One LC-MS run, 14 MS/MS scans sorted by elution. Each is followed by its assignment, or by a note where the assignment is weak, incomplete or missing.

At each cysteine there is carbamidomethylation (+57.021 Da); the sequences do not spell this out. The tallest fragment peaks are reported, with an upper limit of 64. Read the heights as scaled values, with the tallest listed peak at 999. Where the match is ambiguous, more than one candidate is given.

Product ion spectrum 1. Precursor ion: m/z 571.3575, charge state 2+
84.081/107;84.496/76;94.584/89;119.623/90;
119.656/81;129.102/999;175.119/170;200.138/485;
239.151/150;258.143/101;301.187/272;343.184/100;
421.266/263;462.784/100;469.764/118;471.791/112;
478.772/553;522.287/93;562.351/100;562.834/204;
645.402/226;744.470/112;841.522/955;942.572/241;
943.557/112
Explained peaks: 175.119 y1 +R, 645.402 y5, 744.470 y6 +V, 841.522 y7 +P, 421.266 y7 2+, 942.572 y8 +T, 471.791 y8 2+, 200.138 b2 +AK, 301.187 b3 +T, 462.784 y8-H2O 2+, 562.351 prec-H2O 2+, 84.081 imm K-NH3
First choice: AKTPVTLKQR [confident]
Molecular formula: C50H92N16O14; Bonds covered: 5 of 9; Precursor neutral mass: 1140.700 Da; Order not shown by the fragments: A1-K2, T6-Q9

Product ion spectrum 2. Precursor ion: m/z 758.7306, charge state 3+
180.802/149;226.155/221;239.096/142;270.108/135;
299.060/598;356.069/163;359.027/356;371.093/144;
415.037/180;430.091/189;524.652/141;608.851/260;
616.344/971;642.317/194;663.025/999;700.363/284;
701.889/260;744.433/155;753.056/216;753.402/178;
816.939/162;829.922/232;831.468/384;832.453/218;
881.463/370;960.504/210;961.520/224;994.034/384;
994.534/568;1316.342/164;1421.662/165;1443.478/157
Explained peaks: 616.344 y6, 744.433 y7 +K, 831.468 y8 +S, 960.504 y9 +E, 608.851 y11 2+ +KK, 701.889 y13 2+ +GE, 816.939 y15 2+ +VM, 881.463 y16 2+ +E, 994.034 y18 2+ +PK, 663.025 y18 3+, 642.317 b6, 829.922 b15 2+, 270.108 b3-H2O, 753.056 prec-NH3 3+, 226.155 int PK, 994.534 y18 2+ isotope
First choice: ASEPKEVMGEKKESKPAATTR [probable]
Molecular formula: C95H164N28O34S; Bonds covered: 9 of 20; Protein match: Mitochondrial inner membrane m-AAA protease component AFG3L2 (AFG3L2, Q9Y4W6); Position in protein: 86-106; Taxon: Homo sapiens; Precursor neutral mass: 2273.170 Da; Order not shown by the fragments: A1-E3, P4-K5, V7-M8, G9-E10, P16-R21

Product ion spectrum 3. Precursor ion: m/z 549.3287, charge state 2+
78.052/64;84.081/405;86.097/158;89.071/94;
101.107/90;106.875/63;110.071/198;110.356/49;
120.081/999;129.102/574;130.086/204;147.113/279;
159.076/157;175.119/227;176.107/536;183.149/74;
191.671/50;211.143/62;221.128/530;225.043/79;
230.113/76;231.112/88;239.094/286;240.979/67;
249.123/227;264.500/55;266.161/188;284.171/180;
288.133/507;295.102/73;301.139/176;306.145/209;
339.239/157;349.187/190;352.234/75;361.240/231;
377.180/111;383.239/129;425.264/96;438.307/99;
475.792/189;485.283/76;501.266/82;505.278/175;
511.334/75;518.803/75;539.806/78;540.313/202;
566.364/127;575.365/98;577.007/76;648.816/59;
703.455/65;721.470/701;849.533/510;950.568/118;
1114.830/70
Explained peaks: 147.113 y1 +K, 284.171 y2 +H, 383.239 y3 +V, 511.334 y4 +K, 721.470 y6 +PL, 361.240 y6 2+, 849.533 y8 +GA, 425.264 y8 2+, 950.568 y9 +T, 475.792 y9 2+, 249.123 b2 +FT, 306.145 b3 +G, 377.180 b4 +A, 129.102 y1-H2O, 130.086 y1-NH3, 266.161 y2-H2O, 231.112 b2-H2O, 288.133 b3-H2O, 221.128 a2, 349.187 a4, 159.076 int TG, 183.149 int PL-CO, 211.143 int PL, 230.113 int TGA, 339.239 int PLK, 438.307 int PLKV, 575.365 int PLKVH, 84.081 imm K-NH3, 86.097 imm L/I, 101.107 imm K, 110.071 imm H, 120.081 imm F
First choice: FTGAPLKVHK [confident]
Molecular formula: C52H84N14O12; Bonds covered: 8 of 9; Protein match: Metaxin-1 (MTX1, Q13505); Position in protein: 181-190; Taxon: Homo sapiens; Precursor neutral mass: 1096.643 Da; Order not shown by the fragments: P5-L6

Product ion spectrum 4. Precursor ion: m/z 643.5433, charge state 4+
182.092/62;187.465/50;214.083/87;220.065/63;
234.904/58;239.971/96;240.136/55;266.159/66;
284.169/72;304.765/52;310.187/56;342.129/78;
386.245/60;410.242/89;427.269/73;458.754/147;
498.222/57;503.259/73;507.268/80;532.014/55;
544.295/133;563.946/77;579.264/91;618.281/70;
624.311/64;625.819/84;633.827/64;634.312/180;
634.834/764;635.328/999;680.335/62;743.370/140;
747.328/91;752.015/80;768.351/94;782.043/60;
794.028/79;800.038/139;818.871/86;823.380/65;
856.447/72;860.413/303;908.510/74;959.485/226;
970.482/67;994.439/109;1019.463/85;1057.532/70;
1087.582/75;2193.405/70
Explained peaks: 284.169 y2 +HK, 743.370 y6, 856.447 y7 +L, 970.482 y8 +N, 1057.532 y9 +S, 768.351 y13 2+, 818.871 y14 2+ +T, 266.159 y2-H2O, 214.083 b3-H2O
First choice: SSGSSEGQSKTESDFSNLDSEKHK [probable]
Molecular formula: C103H163N31O46; Bonds covered: 7 of 23; Protein match: tRNA N(3)-cytidine methyltransferase METTL8, mitochondrial (METTL8, Q9H825); Position in protein: 159-182; Taxon: Homo sapiens; Precursor neutral mass: 2570.144 Da; Order not shown by the fragments: S1-K10, E12-F15, D19-K22, H23-K24

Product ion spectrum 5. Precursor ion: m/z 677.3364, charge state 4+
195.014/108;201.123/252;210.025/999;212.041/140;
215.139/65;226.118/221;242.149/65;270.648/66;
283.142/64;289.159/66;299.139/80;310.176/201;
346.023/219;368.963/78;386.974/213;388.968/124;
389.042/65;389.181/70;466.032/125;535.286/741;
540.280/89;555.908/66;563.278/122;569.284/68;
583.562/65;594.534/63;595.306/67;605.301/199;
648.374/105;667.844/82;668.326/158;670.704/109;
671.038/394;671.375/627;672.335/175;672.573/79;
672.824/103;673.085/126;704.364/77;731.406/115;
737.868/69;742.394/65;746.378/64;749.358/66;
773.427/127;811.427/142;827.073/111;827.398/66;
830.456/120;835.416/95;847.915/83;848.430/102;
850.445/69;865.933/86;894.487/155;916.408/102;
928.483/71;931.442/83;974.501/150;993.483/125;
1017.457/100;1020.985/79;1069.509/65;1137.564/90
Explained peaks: 310.176 y2 +YK, 535.286 y4 +PQ, 648.374 y5 +I, 811.427 y6 +Y, 974.501 y7 +Y, 1137.564 y8 +Y, 569.284 y8 2+, 847.915 y13-NH3 2+, 605.301 b5-H2O, 704.364 b6-H2O, 1020.985 b17-H2O 2+, 201.123 a2, 672.824 prec-H2O 4+, 673.085 prec-NH3 4+, 389.181 int PQY
First choice: EVKEHVGTDQFGNKYYYIPQYK [probable]
Molecular formula: C126H180N30O37; Bonds covered: 6 of 21; Protein match: NADH dehydrogenase [ubiquinone] 1 alpha subcomplex assembly factor 2 (NDUFAF2, Q8N183); Position in protein: 18-39; Taxon: Homo sapiens; Precursor neutral mass: 2705.316 Da; Order not shown by the fragments: E1-K14, P19-Q20, Y21-K22

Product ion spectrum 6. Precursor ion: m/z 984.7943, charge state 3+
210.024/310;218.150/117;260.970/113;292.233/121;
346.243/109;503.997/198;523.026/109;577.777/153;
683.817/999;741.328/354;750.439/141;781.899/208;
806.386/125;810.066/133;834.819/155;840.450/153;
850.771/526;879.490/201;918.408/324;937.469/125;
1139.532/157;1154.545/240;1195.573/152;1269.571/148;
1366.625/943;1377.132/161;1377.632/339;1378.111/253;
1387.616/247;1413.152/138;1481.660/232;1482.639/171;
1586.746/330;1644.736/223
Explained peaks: 218.150 y2 +AK, 346.243 y3 +K, 750.439 y7, 879.490 y8 +E, 1154.545 y10 +CD, 577.777 y10 2+, 1269.571 y11 +D, 1366.625 y12 +P, 683.817 y12 2+, 1481.660 y13 +D, 741.328 y13 2+, 1644.736 y14 +Y, 1377.132 y25 2+, 918.408 y25 3+, 1195.573 b12, 1586.746 b15 +LYD, 1377.632 y25 2+ isotope
First choice: AKPEGALQNNDGLYDPDCDESGLFKAK [probable]
Molecular formula: C126H194N34O46S; Bonds covered: 11 of 26; Protein match: Epithelial cell adhesion molecule (EPCAM, P16422); Position in protein: 82-108; Taxon: Homo sapiens; Precursor neutral mass: 2951.361 Da; Order not shown by the fragments: A1-K2, P3-G12, C18-D19, S21-F24, A26-K27

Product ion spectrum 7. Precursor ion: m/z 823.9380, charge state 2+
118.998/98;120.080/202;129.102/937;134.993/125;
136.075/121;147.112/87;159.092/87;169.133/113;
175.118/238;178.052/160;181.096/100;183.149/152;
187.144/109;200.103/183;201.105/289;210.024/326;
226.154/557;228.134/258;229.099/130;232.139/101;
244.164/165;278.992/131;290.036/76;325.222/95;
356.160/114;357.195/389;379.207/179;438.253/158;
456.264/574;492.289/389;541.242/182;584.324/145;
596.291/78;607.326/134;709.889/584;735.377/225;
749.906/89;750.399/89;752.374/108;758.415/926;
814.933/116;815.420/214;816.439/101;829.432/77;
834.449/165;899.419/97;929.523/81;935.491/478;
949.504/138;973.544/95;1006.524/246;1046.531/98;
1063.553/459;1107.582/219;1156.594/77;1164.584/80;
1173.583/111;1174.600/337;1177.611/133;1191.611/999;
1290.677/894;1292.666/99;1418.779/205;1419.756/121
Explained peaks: 175.118 y1 +R, 232.139 y2 +G, 379.207 y3 +F, 492.289 y4 +L, 607.326 y5 +D, 735.377 y6 +Q, 834.449 y7 +V, 935.491 y8 +T, 1063.553 y9 +Q, 1191.611 y10 +Q, 1290.677 y11 +V, 1418.779 y12 +K, 709.889 y12 2+, 758.415 y13 2+ +P, 229.099 b2 +MP, 357.195 b3 +K, 456.264 b4 +V, 584.324 b5 +Q, 816.439 y7-H2O, 1046.531 y9-NH3, 1173.583 y10-H2O, 1174.600 y10-NH3, 749.906 y13-NH3 2+, 438.253 b4-H2O, 201.105 a2, 814.933 prec-H2O 2+, 815.420 prec-NH3 2+, 226.154 int PK, 228.134 int VQ, 325.222 int PKV, 120.080 imm F
First choice: MPKVQQTVQDLFGR [confident]
Molecular formula: C72H119N21O21S; Bonds covered: 13 of 13; Precursor neutral mass: 1645.861 Da; Order not shown by the fragments: none

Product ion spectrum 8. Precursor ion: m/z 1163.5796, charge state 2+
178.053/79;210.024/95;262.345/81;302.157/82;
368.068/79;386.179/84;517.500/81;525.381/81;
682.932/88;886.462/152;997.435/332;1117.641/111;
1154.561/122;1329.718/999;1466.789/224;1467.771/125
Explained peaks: 1117.641 y10, 1329.718 y12 +PD, 1466.789 y13 +H, 886.462 y16 2+ +SAF, 997.435 b8
First choice: YIYDSAFHPDTGEKMILIGR [possible]
Precursor neutral mass: 2325.145 Da

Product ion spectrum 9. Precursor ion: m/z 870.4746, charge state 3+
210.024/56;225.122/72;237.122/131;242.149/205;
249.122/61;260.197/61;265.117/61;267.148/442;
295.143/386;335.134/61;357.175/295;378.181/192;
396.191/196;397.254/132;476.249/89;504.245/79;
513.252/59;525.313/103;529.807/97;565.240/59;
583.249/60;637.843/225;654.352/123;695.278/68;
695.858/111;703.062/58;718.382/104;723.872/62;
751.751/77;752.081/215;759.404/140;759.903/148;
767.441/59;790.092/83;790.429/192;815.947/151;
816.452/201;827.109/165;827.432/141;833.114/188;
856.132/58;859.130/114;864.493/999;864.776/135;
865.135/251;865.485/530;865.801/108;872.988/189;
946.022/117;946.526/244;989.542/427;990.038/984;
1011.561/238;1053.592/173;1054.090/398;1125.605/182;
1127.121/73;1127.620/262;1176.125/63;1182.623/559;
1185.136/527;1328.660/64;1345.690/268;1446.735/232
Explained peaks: 529.807 y9 2+, 637.843 y11 2+ +SE, 759.404 y13 2+ +KD, 815.947 y14 2+ +L, 946.022 y16 2+ +FL, 989.542 y17 2+ +S, 1053.592 y18 2+ +K, 1127.121 y19 2+ +F, 751.751 y19 3+, 790.092 y20 3+ +D, 242.149 b2 +LQ, 357.175 b3 +D, 504.245 b4 +F, 1176.125 y20-NH3 2+, 225.122 b2-NH3, 476.249 a4, 759.903 y13 2+ isotope, 790.429 y20 3+ isotope, 816.452 y14 2+ isotope, 946.526 y16 2+ isotope, 990.038 y17 2+ isotope, 1054.090 y18 2+ isotope
First choice: LQDFKSFLLKDSETSQRLANLR [probable]
Molecular formula: C115H189N33O36; Bonds covered: 9 of 21; Protein match: Serine hydroxymethyltransferase, mitochondrial (SHMT2, P34897); Position in protein: 465-486; Taxon: Homo sapiens; Precursor neutral mass: 2608.402 Da; Order not shown by the fragments: L1-Q2, F7-L8, K10-D11, S12-E13, T14-R22

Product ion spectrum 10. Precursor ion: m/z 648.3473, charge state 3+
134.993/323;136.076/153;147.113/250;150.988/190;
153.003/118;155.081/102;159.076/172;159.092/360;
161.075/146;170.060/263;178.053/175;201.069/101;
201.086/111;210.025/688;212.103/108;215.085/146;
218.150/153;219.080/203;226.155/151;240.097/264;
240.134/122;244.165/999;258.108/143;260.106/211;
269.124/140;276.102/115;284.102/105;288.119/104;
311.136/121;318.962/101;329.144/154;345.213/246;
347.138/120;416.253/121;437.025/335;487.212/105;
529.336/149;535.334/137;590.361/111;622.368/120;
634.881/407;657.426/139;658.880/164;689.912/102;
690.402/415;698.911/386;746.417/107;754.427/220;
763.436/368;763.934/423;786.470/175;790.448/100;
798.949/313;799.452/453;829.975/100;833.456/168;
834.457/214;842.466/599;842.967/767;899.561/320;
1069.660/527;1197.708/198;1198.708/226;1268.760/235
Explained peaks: 147.113 y1 +K, 244.165 y2 +P, 345.213 y3 +T, 416.253 y4 +A, 529.336 y5 +I, 657.426 y6 +K, 786.470 y7 +E, 899.561 y8 +L, 1069.660 y10 +GL, 535.334 y10 2+, 1197.708 y11 +Q, 1268.760 y12 +A, 634.881 y12 2+, 698.911 y13 2+ +Q, 763.436 y14 2+ +E, 798.949 y15 2+ +A, 842.466 y16 2+ +S, 260.106 b3 +AGM, 347.138 b4 +S, 226.155 y2-H2O, 590.361 y11-H2O 2+, 689.912 y13-H2O 2+, 690.402 y13-NH3 2+, 754.427 y14-H2O 2+, 833.456 y16-H2O 2+, 159.076 int SA, 201.069 int MS-H2O, 201.086 int AE, 219.080 int MS, 240.097 int EQ-H2O, 258.108 int EQ, 276.102 int GMS, 288.119 int SAE, 311.136 int AEQ-H2O, 329.144 int AEQ, 763.934 y14 2+ isotope, 799.452 y15 2+ isotope, 842.967 y16 2+ isotope, 1198.708 y11 isotope
First choice: AGMSAEQAQGLLEKIATPK [confident]
Molecular formula: C83H143N23O28S; Bonds covered: 15 of 18; Protein match: Glutathione S-transferase kappa 1 (GSTK1, Q9Y2Q3); Position in protein: 145-163; Taxon: Homo sapiens; Precursor neutral mass: 1942.020 Da; Order not shown by the fragments: A1-M3, G10-L11

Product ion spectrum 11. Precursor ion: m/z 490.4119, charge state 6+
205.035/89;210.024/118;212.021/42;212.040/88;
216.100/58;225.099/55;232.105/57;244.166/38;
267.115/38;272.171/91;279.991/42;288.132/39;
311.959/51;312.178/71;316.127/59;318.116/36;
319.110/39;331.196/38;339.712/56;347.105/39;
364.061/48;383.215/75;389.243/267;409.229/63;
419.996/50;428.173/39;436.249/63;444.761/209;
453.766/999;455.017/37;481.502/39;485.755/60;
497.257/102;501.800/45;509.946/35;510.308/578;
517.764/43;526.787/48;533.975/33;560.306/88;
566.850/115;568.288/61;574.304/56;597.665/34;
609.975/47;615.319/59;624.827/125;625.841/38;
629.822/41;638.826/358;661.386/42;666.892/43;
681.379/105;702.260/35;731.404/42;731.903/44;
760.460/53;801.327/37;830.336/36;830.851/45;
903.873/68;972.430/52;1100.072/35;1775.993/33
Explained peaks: 272.171 y2 +PR, 409.229 y3 +H, 339.712 y5 2+ +LR, 389.243 y6 2+ +V, 453.766 y7 2+ +E, 510.308 y8 2+ +L, 566.850 y9 2+ +I, 666.892 y11 2+ +AE, 731.404 y12 2+ +E, 597.665 y15 3+ +NSK, 316.127 b2 +WE, 661.386 y5-NH3, 331.196 y5-NH3 2+, 760.460 y6-NH3, 444.761 y7-H2O 2+, 501.800 y8-NH3 2+, 830.336 b14-NH3 2+, 288.132 a2, 225.099 int HS, 428.173 int PSEN, 731.903 y12 2+ isotope
First choice: WEYMHSPSENSKEAEILEVLRHPR [probable]
Molecular formula: C129H197N37O40S; Bonds covered: 11 of 23; Protein match: Oxygen-dependent coproporphyrinogen-III oxidase, mitochondrial (CPOX, P36551); Position in protein: 427-450; Taxon: Homo sapiens; Precursor neutral mass: 2936.428 Da; Order not shown by the fragments: W1-E2, Y3-E9, N10-K12, A14-E15, L20-R21, P23-R24

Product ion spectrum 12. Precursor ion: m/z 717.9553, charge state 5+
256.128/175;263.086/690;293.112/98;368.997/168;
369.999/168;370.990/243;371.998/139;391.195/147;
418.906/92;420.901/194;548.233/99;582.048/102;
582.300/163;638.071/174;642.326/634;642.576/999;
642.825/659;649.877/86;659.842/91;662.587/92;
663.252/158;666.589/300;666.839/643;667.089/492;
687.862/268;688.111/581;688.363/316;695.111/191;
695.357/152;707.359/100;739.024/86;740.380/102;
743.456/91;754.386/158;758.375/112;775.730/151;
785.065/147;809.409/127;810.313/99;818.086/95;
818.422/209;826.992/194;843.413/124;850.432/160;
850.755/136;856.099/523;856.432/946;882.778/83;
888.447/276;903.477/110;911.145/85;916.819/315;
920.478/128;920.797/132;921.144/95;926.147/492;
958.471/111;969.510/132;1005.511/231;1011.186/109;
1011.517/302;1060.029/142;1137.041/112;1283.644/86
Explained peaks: 263.086 y2 +DE, 810.313 y7, 743.456 b6, 1060.029 b18 2+, 785.065 b20 3+ +PH, 818.086 b21 3+ +V, 1283.644 b22 2+ +N, 856.099 b22 3+, 888.447 b23 3+ +P, 926.147 b24 3+ +L, 1011.186 b27 3+ +PTG, 818.422 b21 3+ isotope, 856.432 b22 3+ isotope, 1011.517 b27 3+ isotope
First choice: IRTKPFPWGDGNHTLFHNPHVNPLPTGYEDE [probable]
Molecular formula: C164H233N45O47; Bonds covered: 9 of 30; Precursor neutral mass: 3584.740 Da; Order not shown by the fragments: I1-F6, P7-N18, P19-H20, P25-G27, Y28-E29, D30-E31

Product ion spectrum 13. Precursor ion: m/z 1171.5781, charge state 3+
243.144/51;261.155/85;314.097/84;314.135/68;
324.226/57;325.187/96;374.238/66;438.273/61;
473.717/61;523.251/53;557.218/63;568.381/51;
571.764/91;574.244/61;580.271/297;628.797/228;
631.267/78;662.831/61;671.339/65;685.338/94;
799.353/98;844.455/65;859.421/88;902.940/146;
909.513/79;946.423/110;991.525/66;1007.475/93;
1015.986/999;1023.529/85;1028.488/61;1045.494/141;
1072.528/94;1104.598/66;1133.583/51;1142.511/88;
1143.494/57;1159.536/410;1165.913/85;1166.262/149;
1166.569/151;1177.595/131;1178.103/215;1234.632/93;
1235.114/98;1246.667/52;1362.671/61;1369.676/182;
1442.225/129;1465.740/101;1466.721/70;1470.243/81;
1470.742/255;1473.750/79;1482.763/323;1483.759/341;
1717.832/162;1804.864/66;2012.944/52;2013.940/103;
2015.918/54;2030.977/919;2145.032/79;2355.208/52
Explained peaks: 261.155 y2 +NK, 374.238 y3 +L, 844.455 y7, 991.525 y8 +F, 1104.598 y9 +L, 1717.832 y14, 859.421 y14 2+, 1804.864 y15 +S, 902.940 y15 2+, 2030.977 y17 +PE, 1015.986 y17 2+, 1072.528 y18 2+ +I, 1177.595 y20 2+ +PL, 1234.632 y21 2+ +N, 1470.243 y26 2+, 574.244 b5, 631.267 b6 +G, 799.353 b8 +PA, 946.423 b9 +F, 473.717 b9 2+, 1045.494 b10 +V, 523.251 b10 2+, 1159.536 b11 +N, 580.271 b11 2+, 628.797 b12 2+ +P, 1369.676 b13 +L, 685.338 b13 2+, 1482.763 b14 +I, 243.144 y2-H2O, 671.339 y6-NH3, 1473.750 y12-H2O, 2012.944 y17-H2O, 2013.940 y17-NH3, 1007.475 y17-NH3 2+, 314.097 b3-H2O, 557.218 b5-NH3, 1142.511 b11-NH3, 571.764 b11-NH3 2+, 1465.740 b14-NH3, 1165.913 prec-NH3 3+, 314.135 int PES, 324.226 int PLI, 325.187 int NPL, 438.273 int NPLI, 1178.103 y20 2+ isotope, 1470.742 y26 2+ isotope, 1483.759 b14 isotope
First choice: DSENKGPAFVNPLIPESPEEEELFRQGELNK [confident]
Molecular formula: C154H238N40O54; Bonds covered: 16 of 30; Protein match: Acyl-coenzyme A thioesterase 9, mitochondrial (ACOT9, Q9Y305); Position in protein: 207-237; Taxon: Homo sapiens; Precursor neutral mass: 3511.712 Da; Order not shown by the fragments: D1-K5, P7-A8, P15-E16, P18-E22, R25-E28, N30-K31

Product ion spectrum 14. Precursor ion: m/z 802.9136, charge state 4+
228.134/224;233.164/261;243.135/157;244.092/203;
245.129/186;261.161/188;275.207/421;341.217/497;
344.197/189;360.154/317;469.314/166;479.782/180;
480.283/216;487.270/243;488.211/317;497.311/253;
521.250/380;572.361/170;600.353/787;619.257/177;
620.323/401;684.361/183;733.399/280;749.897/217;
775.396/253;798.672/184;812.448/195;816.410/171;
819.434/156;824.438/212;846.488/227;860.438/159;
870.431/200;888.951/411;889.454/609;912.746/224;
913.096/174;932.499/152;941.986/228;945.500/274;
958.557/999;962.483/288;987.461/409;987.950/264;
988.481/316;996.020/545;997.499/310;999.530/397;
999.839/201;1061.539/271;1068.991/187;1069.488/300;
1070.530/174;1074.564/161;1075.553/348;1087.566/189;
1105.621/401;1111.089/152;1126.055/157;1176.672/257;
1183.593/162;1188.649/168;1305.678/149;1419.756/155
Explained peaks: 275.207 y2 +KK, 958.557 y8, 479.782 y8 2+, 1105.621 y9 +F, 1176.672 y10 +A, 1419.756 y12 +NE, 824.438 y14 2+ +DL, 888.951 y15 2+ +E, 945.500 y16 2+ +I, 996.020 y17 2+ +T, 1061.539 y18 2+ +M, 870.431 y22 3+, 487.270 b4, 600.353 b5 +I, 1087.566 b9, 1126.055 b19 2+, 1070.530 b9-NH3, 572.361 a5, 341.217 int NLI, 360.154 int PFD, 469.314 int KNLI, 488.211 int PFDQ, 619.257 int PFDQM, 684.361 int PETKLD, 480.283 y8 2+ isotope, 889.454 y15 2+ isotope
First choice: MKNLIPFDQMTIEDLNEAFPETKLDKK [probable]
Molecular formula: C143H230N34O45S2; Bonds covered: 12 of 26; Protein match: ATP synthase peripheral stalk subunit d, mitochondrial (ATP5PD, O75947); Position in protein: 122-148; Taxon: Homo sapiens; Precursor neutral mass: 3207.625 Da; Order not shown by the fragments: M1-L4, P6-Q9, D14-L15, N16-E17, P20-D25

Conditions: Species listed for the study: Homo sapiens and Mus musculus. Protein digestion was performed with trypsin. MS used: Q Exactive.